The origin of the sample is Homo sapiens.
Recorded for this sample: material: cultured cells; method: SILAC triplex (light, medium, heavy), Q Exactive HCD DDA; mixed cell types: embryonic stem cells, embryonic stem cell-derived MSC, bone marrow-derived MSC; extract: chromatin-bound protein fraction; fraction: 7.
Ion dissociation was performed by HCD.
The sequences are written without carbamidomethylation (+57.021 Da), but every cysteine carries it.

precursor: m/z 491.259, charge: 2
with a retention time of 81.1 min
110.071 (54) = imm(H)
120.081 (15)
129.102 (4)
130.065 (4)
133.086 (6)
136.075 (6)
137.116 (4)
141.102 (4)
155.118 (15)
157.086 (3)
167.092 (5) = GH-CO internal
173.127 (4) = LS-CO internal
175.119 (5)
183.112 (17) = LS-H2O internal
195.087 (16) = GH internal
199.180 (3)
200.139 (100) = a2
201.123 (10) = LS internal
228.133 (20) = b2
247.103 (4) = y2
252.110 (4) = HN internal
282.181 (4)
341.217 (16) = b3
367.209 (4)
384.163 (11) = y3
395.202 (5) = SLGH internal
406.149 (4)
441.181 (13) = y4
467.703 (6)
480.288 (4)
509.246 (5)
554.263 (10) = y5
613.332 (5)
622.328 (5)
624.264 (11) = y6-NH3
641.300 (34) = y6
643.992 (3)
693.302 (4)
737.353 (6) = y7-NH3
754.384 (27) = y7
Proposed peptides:
- NLLSLGHNN 0.99
Modified residues: none | Chemical formula: C41H68N14O14 | From protein: Cleavage stimulation factor subunit 1 (CSTF1, Q05048) | Taxon: Homo sapiens | Observed mass: 980.503 Da